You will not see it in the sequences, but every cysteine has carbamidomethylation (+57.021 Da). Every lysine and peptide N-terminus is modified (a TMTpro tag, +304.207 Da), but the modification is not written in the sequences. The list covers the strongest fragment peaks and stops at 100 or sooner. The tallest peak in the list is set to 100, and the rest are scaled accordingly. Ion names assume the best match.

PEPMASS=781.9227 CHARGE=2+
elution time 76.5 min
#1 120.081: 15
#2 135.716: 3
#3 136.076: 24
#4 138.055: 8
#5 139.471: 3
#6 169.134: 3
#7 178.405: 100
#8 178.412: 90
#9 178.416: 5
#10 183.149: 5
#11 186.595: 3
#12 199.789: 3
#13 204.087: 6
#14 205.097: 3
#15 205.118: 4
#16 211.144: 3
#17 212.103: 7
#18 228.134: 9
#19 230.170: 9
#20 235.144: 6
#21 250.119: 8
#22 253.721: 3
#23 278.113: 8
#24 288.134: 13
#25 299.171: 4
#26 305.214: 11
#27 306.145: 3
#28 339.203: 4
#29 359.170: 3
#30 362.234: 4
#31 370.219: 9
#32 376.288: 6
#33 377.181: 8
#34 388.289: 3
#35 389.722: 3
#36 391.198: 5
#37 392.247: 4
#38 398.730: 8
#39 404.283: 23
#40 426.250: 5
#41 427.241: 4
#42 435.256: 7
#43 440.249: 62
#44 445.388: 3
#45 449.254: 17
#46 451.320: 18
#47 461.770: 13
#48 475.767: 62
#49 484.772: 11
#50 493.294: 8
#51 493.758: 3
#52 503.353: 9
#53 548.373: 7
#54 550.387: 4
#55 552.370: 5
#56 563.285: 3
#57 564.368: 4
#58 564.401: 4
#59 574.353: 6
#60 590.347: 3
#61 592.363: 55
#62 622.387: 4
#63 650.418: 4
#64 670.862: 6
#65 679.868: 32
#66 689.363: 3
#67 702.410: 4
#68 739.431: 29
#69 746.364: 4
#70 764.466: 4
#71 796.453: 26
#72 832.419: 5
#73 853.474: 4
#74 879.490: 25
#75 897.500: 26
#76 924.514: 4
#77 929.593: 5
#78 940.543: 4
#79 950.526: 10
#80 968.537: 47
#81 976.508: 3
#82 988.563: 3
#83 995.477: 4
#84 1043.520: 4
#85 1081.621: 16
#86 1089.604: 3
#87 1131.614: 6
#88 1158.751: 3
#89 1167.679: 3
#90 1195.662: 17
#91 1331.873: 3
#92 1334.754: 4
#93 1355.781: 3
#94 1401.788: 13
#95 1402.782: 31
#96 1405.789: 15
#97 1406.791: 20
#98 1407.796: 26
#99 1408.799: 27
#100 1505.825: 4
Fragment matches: y(2) +VS (205.118), b(1) +S (392.247), b(2) +T (493.294), b(3) +V (592.363), b(4) +F (739.431), b(5) +G (796.453), b(6) +T (897.500), b(7) +A (968.537), b(8) +L (1081.621), b(9) +N (1195.662), b(3)-H2O (574.353), b(6)-H2O (879.490), b(7)-H2O (950.526), a(3) (564.368), a(7) (940.543), internal-FGT-H2O (288.134), internal-ALN (299.171), internal-FGT (306.145), internal-NYV (377.181), internal-LNY (391.198), imm F (120.081), imm Y (136.076), whole tag (305.214)
Proposed sequence: STVFGTALNYVS - 99%
PTMs: only the fixed ones
Formula: C65[13C]7H112N14[15N]2O22
Matched intensity: 30%
Bonds covered: 10 of 11
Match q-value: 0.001
Taxon: Homo sapiens
Observed mass: 1561.831 Da

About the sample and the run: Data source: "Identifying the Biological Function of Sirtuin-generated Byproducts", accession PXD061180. The sample derives from Homo sapiens. The sample: strain: HCT116; material: cell lysate; extract: soluble fraction after 48-58 °C heat gradient; multiplexed treatments: water control, O-acetyl-ADP-ribose, ADP-ribose, nicotinamide, NAD, AMP (1 mM each). The proteins underwent trypsin digestion. These are HCD spectra acquired on Orbitrap Fusion Lumos.